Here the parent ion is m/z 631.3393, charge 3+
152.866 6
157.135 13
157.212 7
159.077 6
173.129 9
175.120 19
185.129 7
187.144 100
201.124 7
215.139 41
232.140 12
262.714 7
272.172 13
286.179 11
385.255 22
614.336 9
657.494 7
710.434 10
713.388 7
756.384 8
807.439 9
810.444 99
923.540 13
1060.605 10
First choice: TLALM(ox)TANHLPGGVDLPR (very strong, 99%)
Modifications: oxidation on M5
Calculated monoisotopic mass: 1890.9986 Da
Error: -1.3 ppm
Bond coverage: 9 of 17
Source protein: Beta-lactamase family protein (Rmet_5786, Q1LB31)
Location: 311-328
Order not shown by the fragments: T1-L2, L4-N8, G12-D15
Peak labels: 157.135 is internal LA-CO, 175.120 is y1, 185.129 is internal LA, 187.144 is a2, 215.139 is b2, 272.172 is y2, 286.179 is b3, 385.255 is y3, 614.336 is y12-H2O^2, 713.388 is y7, 810.444 is y8, 923.540 is y9, 1060.605 is y10

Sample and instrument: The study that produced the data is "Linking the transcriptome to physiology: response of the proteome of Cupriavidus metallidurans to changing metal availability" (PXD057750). Organism: Cupriavidus metallidurans CH34. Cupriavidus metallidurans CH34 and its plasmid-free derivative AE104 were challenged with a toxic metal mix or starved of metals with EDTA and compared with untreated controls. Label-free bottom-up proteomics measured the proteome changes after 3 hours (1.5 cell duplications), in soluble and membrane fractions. Sample conditions: medium: Tris-buffered mineral salt medium with sodium gluconate. Protease: trypsin. Spectra were recorded on Orbitrap Exploris 480 using HCD fragmentation.